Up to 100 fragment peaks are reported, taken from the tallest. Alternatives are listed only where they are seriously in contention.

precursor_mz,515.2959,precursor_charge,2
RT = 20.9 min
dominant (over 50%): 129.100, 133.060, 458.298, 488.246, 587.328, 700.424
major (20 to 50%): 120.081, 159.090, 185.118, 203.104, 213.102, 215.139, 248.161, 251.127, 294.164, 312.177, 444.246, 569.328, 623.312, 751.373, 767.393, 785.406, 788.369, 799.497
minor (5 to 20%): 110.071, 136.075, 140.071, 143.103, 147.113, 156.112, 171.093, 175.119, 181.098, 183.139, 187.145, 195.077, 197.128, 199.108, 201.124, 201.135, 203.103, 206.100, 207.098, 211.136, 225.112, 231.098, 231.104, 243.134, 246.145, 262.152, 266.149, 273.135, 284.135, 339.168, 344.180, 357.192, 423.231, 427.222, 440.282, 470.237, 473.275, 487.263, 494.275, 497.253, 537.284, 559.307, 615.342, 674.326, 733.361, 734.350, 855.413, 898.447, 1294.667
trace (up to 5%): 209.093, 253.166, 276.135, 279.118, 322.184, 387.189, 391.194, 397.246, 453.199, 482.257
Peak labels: {"y4+": 458.298, "y6+": 700.424, "y5-H2O+": 569.328, "y2+": 248.161, "y7+": 799.497, "y1+": 147.113, "a2+": 203.103, "b2+": 231.098, "y4-H2O+": 440.282}
Call: ETVLEPITK [almost certain, 99%]
Modifications: none
Chemical formula: C46H80N10O16
Mass error: +1.8 ppm
Bond coverage: 5 of 8
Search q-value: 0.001
Residues whose order the peaks leave open: E1-T2, L4-E5, P6-I7

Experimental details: The digestion used trypsin.